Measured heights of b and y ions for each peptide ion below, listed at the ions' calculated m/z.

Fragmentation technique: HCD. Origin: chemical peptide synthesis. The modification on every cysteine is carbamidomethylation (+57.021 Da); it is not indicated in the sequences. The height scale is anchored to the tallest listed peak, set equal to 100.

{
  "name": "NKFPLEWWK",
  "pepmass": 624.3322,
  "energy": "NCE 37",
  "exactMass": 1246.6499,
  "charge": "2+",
  "mz": [858.451, 390.214, 243.145, 519.271, 333.192, 1005.519, 648.314, 147.113, 761.398, 429.729, 729.393, 915.472, 567.311, 600.350],
  "abundance": [100.0, 68.7, 66.0, 51.9, 49.8, 33.1, 22.6, 20.0, 12.4, 8.1, 3.8, 2.1, 1.3, 0.9],
  "ion": ["y6", "b3", "b2", "y3", "y2", "y7", "y4", "y1", "y5", "y6²⁺", "b6", "b7", "y8²⁺", "b5"]
}

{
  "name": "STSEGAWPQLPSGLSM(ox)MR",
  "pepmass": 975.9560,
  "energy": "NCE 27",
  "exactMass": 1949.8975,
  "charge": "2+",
  "mz": [1232.613, 894.417, 709.850, 719.299, 616.810, 1007.501, 1418.692, 533.220, 1057.495, 710.332, 1135.560, 540.227, 1489.729, 838.400, 1546.750, 797.364, 175.119, 944.411, 653.311],
  "abundance": [100.0, 41.2, 16.0, 15.4, 9.5, 8.7, 8.2, 7.9, 7.1, 5.5, 1.7, 1.6, 1.4, 1.4, 1.1, 1.0, 0.9, 0.9, 0.9],
  "ion": ["y11", "y8", "y12²⁺", "b7", "y11²⁺", "y9", "y12", "b6", "b10", "y6", "y10", "y4", "y13", "y15²⁺", "y14", "y7", "y1", "b9", "y5"]
}

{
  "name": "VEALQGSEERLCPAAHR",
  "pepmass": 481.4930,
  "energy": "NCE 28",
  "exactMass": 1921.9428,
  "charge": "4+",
  "mz": [691.833, 755.863, 229.118, 551.305, 663.323, 300.155, 555.285, 619.807, 383.215, 276.156, 504.244, 812.405, 175.119, 541.939, 454.252, 312.178, 413.239, 711.336, 490.764, 461.558, 565.618, 686.830, 442.551, 598.320, 192.111, 356.171, 550.273, 824.420, 735.356],
  "abundance": [100.0, 54.1, 31.9, 23.6, 15.2, 13.9, 11.2, 10.7, 9.1, 8.6, 7.7, 6.5, 5.5, 4.3, 4.1, 3.7, 3.4, 2.7, 2.7, 2.3, 1.4, 1.1, 0.9, 0.8, 0.7, 0.6, 0.6, 0.5, 0.5],
  "ion": ["y12²⁺", "y13²⁺", "b2", "y5", "y11²⁺", "b3", "y9²⁺", "y10²⁺", "y3", "y5²⁺", "y13³⁺", "y14²⁺", "y1", "y14³⁺", "y4", "y2", "b4", "y6", "y8²⁺", "y12³⁺", "y15³⁺", "b12²⁺", "y11³⁺", "b6", "y3²⁺", "y6²⁺", "b10²⁺", "y7", "b13²⁺"]
}

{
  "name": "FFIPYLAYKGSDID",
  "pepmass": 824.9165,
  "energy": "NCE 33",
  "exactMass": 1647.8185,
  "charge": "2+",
  "mz": [295.144, 1241.605, 634.304, 797.368, 868.405, 981.489, 1144.552, 621.306, 408.228, 247.129, 134.045, 668.344, 1354.689, 1402.704],
  "abundance": [100.0, 35.8, 20.6, 17.2, 16.8, 16.6, 6.9, 6.7, 4.1, 3.4, 2.2, 2.0, 1.8, 1.6],
  "ion": ["b2", "y11", "y6", "y7", "y8", "y9", "y10", "y11²⁺", "b3", "y2", "y1", "b5", "y12", "b12"]
}

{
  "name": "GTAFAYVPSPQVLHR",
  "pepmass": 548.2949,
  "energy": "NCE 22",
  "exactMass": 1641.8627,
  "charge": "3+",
  "mz": [467.267, 633.851, 598.333, 933.526, 707.385, 516.801, 742.904, 375.224, 448.219, 377.182, 159.076, 230.114, 749.442, 1032.595, 836.474, 611.282, 425.262, 710.351, 312.178, 418.741, 175.119],
  "abundance": [100.0, 75.6, 55.7, 53.5, 42.6, 38.6, 21.5, 11.8, 9.3, 8.4, 8.2, 7.6, 6.4, 2.6, 2.4, 2.3, 1.8, 1.7, 1.1, 0.7, 0.7],
  "ion": ["y8²⁺", "y11²⁺", "y10²⁺", "y8", "y12²⁺", "y9²⁺", "y13²⁺", "y6²⁺", "b5", "b4", "b2", "b3", "y6", "y9", "y7", "b6", "y3", "b7", "y2", "y7²⁺", "y1"]
}

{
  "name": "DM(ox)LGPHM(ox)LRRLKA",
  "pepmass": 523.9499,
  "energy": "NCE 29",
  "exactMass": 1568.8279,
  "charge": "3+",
  "mz": [597.848, 654.390, 263.070, 569.337, 376.154, 452.281, 520.811, 218.150, 378.764, 331.234],
  "abundance": [100.0, 86.5, 49.3, 33.8, 6.7, 2.0, 1.8, 0.6, 0.5, 0.3],
  "ion": ["y10²⁺", "y11²⁺", "b2", "y9²⁺", "b3", "y7²⁺", "y8²⁺", "y2", "y6²⁺", "y3"]
}

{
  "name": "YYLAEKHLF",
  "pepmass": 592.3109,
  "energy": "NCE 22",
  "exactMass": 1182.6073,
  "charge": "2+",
  "mz": [857.488, 509.771, 327.134, 744.404, 429.248, 510.779, 440.218, 279.170, 673.367, 544.324, 453.229, 416.229, 905.452, 1020.551, 640.298, 166.086, 1018.536, 768.393],
  "abundance": [100.0, 87.2, 86.7, 64.5, 45.6, 28.1, 23.1, 22.2, 20.1, 14.9, 14.6, 14.5, 14.0, 9.5, 7.5, 5.7, 3.8, 3.1],
  "ion": ["y7", "b8²⁺", "b2", "y6", "y7²⁺", "y8²⁺", "b3", "y2", "y5", "y4", "b7²⁺", "y3", "b7", "y8", "b5", "y1", "b8", "b6"]
}

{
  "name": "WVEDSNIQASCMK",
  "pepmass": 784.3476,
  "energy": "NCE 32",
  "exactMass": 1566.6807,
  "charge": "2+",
  "mz": [1282.540, 596.253, 525.216, 724.312, 286.155, 1153.498, 1038.471, 438.184, 837.396, 1381.609, 951.439, 278.153, 147.113, 415.198, 731.299, 530.225, 844.384],
  "abundance": [100.0, 60.4, 51.7, 49.3, 38.8, 34.8, 32.6, 27.3, 24.7, 18.8, 18.0, 13.2, 12.4, 7.0, 3.2, 3.0, 2.9],
  "ion": ["y11", "y5", "y4", "y6", "b2", "y10", "y9", "y3", "y7", "y12", "y8", "y2", "y1", "b3", "b6", "b4", "b7"]
}

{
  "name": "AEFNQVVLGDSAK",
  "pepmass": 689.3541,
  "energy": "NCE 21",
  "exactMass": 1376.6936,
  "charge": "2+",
  "mz": [589.314, 477.230, 788.451, 201.087, 1030.553, 916.510, 1177.621, 348.155, 462.198, 901.478, 305.182, 420.209, 515.780, 653.836, 147.113, 218.150, 458.759, 1073.526, 958.499, 1231.595],
  "abundance": [100.0, 67.4, 54.0, 41.4, 24.2, 20.7, 19.9, 16.2, 13.4, 12.7, 12.5, 9.9, 7.2, 5.9, 4.9, 4.1, 3.2, 2.7, 2.6, 0.8],
  "ion": ["y11²⁺", "y5", "y8", "b2", "y10", "y9", "y11", "b3", "b4", "b8", "y3", "y4", "y10²⁺", "y12²⁺", "y1", "y2", "y9²⁺", "b10", "b9", "b12"]
}

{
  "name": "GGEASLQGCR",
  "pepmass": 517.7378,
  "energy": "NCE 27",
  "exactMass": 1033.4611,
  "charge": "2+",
  "mz": [720.346, 520.230, 392.171, 633.314, 244.093, 791.383, 315.130, 115.050, 402.162, 396.195, 515.246, 175.119, 643.305, 335.150, 317.160, 489.227, 460.716, 360.677, 920.425],
  "abundance": [100.0, 78.8, 69.8, 54.6, 44.3, 42.2, 25.6, 16.4, 12.8, 8.9, 8.3, 6.3, 6.2, 5.5, 4.1, 3.9, 3.1, 1.9, 1.6],
  "ion": ["y6", "y4", "y3", "y5", "b3", "y7", "b4", "b2", "b5", "y7²⁺", "b6", "y1", "b7", "y2", "y5²⁺", "y9²⁺", "y8²⁺", "y6²⁺", "y8"]
}

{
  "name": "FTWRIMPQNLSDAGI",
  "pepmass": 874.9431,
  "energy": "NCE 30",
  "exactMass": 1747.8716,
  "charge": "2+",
  "mz": [835.428, 914.458, 1174.583, 1060.540, 704.388, 644.337, 1287.667, 587.795, 189.123, 591.304, 1489.726, 1374.699, 260.160, 132.102, 462.219, 530.773, 687.853, 780.885, 249.123, 809.396, 932.481, 375.187],
  "abundance": [100.0, 18.7, 18.3, 14.9, 14.7, 12.9, 11.9, 11.6, 11.1, 9.7, 7.7, 6.3, 6.3, 5.7, 5.3, 5.0, 4.9, 3.4, 3.0, 2.9, 2.9, 2.2],
  "ion": ["b6", "y9", "b9", "b8", "b5", "b10²⁺", "b10", "b9²⁺", "y2", "b4", "b12", "b11", "y3", "y1", "y5", "b8²⁺", "b11²⁺", "b13²⁺", "b2", "b14²⁺", "b7", "y4"]
}

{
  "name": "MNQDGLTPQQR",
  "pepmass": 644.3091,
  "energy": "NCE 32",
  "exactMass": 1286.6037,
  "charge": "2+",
  "mz": [528.289, 914.469, 629.337, 799.442, 246.091, 1042.528, 175.119, 521.767, 303.178, 742.421, 374.149],
  "abundance": [100.0, 60.9, 40.6, 28.7, 22.5, 17.9, 14.4, 12.1, 11.3, 9.7, 9.0],
  "ion": ["y4", "y8", "y5", "y7", "b2", "y9", "y1", "y9²⁺", "y2", "y6", "b3"]
}

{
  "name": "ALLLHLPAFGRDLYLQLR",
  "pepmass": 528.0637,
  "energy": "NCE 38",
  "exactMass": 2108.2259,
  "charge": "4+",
  "mz": [724.904, 781.446, 849.976, 175.119, 676.378, 640.859, 185.128, 567.325, 805.493, 416.262, 288.203, 548.355, 692.409, 566.986, 906.518, 298.213, 661.440, 829.529, 652.877],
  "abundance": [100.0, 26.6, 13.6, 10.8, 9.5, 8.9, 8.4, 6.2, 5.6, 5.1, 3.8, 3.4, 2.9, 2.9, 2.6, 2.4, 2.1, 0.7, 0.6],
  "ion": ["y12²⁺", "y13²⁺", "y14²⁺", "y1", "y11²⁺", "y10²⁺", "b2", "y9²⁺", "y6", "y3", "y2", "b5", "y5", "y14³⁺", "y15²⁺", "b3", "b6", "b8", "b12²⁺"]
}

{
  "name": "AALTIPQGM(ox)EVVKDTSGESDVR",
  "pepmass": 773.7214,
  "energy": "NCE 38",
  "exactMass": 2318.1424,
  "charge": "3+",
  "mz": [274.187, 850.390, 357.213, 1093.512, 965.417, 256.166, 1192.580, 175.119, 143.081, 925.433, 476.246, 749.342, 1291.649, 662.310, 1420.691, 876.907, 812.878, 829.427, 389.214, 547.260, 605.289, 1624.748],
  "abundance": [100.0, 32.5, 29.3, 26.9, 25.3, 22.6, 19.9, 18.4, 17.9, 17.6, 9.4, 8.5, 8.0, 7.3, 5.9, 5.2, 4.4, 2.7, 2.7, 2.6, 2.1, 2.0],
  "ion": ["y2", "y8", "b4", "y10", "y9", "b3", "y11", "y1", "b2", "y17²⁺", "y4", "y7", "y12", "y6", "y13", "y16²⁺", "y15²⁺", "b16²⁺", "y3", "y10²⁺", "y5", "y15"]
}